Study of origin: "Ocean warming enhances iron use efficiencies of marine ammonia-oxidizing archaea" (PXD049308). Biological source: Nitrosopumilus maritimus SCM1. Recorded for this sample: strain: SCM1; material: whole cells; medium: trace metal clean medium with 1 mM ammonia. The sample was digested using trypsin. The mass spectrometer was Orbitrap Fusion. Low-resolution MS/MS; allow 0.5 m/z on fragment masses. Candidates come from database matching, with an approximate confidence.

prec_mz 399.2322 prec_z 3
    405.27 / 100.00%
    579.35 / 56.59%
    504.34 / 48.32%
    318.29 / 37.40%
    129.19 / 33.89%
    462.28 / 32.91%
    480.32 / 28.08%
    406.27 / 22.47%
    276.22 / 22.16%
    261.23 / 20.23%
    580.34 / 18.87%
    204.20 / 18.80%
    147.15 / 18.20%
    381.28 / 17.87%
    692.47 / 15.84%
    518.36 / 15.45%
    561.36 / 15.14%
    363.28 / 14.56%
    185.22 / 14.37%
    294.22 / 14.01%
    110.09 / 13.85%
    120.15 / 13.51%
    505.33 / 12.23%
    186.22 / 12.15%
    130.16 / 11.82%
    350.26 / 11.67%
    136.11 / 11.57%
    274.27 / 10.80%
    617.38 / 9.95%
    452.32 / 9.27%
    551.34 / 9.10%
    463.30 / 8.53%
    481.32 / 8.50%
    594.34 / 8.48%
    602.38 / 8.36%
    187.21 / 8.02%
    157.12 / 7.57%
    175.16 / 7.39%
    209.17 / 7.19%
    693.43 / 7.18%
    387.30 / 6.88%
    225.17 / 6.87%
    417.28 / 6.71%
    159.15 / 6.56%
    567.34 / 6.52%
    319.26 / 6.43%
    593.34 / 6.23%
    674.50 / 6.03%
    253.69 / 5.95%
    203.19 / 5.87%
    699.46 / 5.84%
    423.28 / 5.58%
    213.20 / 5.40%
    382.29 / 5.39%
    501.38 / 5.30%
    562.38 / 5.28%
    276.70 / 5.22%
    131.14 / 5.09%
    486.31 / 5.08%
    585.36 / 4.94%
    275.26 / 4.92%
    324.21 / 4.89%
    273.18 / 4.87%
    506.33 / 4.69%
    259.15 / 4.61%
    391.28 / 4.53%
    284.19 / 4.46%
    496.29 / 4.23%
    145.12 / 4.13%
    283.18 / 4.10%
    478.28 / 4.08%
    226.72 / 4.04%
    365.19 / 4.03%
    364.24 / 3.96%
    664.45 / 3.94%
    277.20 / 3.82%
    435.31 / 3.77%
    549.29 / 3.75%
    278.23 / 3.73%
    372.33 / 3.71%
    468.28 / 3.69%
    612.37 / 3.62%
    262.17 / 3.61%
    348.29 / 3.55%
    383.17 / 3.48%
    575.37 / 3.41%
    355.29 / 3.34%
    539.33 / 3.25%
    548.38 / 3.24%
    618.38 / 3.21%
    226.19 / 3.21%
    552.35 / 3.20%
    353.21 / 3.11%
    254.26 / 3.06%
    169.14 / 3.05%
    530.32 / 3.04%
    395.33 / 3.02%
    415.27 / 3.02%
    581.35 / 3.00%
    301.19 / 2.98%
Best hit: GVHSVVIVSGGGK (prob. 99%)
Monoisotopic mass: 1194.6721 Da | Error: +2.3 ppm | Share of listed intensity explained: 58% | Bond coverage: 11 of 12 | From protein: 3-hydroxypropionate--CoA ligase [ADP-forming] (Nmar_1309, A9A2G6) | Protein positions: 336-348 | Species: Nitrosopumilus maritimus | Precursor neutral mass: 1194.675 Da
Matched peaks:
ion	m/z
imm(H)	110.09
a2 or y1-H2O	129.19
y1	147.15
b2	157.12
y2	204.20
y3	261.23
b3-H2O	276.22
b3	294.22
y4	318.29
b4-H2O	363.28
b4-H2O 13C	364.24
b4	381.28
b4 13C	382.29
y5	405.27
y5 13C	406.27
b5-H2O	462.28
b5-H2O 13C	463.30
b5	480.32
b5 13C	481.32
y6	504.34
y6 13C	505.33
b6	579.35
b6 13C	580.34
y7	617.38
y7 13C	618.38
b7	692.47
b7 13C	693.43